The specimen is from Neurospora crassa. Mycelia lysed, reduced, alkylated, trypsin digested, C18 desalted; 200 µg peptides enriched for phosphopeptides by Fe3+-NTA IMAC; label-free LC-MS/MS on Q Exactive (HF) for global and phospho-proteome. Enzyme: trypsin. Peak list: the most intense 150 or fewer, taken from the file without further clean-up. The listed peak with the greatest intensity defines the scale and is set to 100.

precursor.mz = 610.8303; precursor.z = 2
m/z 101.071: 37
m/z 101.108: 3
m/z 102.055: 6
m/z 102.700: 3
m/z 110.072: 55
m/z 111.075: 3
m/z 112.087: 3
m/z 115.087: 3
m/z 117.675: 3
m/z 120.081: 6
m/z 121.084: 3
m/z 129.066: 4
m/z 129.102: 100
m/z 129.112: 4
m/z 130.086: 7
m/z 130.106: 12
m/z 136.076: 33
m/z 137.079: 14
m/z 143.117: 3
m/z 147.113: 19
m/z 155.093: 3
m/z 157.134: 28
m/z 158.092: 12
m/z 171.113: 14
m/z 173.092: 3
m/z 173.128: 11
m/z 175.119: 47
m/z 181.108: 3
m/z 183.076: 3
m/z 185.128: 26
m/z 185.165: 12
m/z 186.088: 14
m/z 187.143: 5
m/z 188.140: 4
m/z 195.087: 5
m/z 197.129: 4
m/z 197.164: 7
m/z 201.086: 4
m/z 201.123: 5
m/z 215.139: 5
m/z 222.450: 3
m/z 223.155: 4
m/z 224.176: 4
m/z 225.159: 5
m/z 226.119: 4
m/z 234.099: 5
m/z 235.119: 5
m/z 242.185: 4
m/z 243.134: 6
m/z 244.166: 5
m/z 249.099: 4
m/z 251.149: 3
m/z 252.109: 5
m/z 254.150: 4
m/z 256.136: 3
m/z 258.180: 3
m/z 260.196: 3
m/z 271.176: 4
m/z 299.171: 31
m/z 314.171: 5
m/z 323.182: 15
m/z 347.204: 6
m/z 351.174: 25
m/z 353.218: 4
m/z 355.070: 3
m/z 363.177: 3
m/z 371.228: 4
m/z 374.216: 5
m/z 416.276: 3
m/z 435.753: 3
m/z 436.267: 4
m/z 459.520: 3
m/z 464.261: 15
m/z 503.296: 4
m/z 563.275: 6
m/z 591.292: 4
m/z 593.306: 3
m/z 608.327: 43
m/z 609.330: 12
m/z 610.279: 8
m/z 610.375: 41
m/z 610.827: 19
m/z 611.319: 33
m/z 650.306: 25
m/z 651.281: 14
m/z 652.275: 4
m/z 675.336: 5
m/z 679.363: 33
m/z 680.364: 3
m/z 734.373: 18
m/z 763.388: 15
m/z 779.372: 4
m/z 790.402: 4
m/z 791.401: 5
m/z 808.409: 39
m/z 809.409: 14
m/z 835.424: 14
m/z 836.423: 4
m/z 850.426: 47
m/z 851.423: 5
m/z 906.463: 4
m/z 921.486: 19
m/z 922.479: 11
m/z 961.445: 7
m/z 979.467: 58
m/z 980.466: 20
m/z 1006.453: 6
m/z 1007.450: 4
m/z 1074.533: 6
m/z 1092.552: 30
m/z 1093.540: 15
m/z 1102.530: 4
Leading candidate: KLESLSSEATR [99%]
Explained intensity: 25% | Bonds covered: 8 of 10 | Precursor neutral mass: 1219.646 Da | Residues whose order the peaks leave open: S7-E8, A9-T10
Peak labels: 101.108 = a1, 102.055 = E immonium, 112.087 = R-NH3 immonium, 129.112 = R immonium, 158.092 = y1-NH3, 175.119 = y1, 224.176 = b2-H2O, 225.159 = b2-NH3, 242.185 = b2, 347.204 = y3, 353.218 = b3-H2O, 371.228 = b3, 563.275 = y5, 610.827 = precursor^2, 650.306 = y6, 763.388 = y7, 850.426 = y8, 851.423 = y8 isotope, 961.445 = y9-H2O, 979.467 = y9, 980.466 = y9 isotope, 1074.533 = y10-H2O, 1092.552 = y10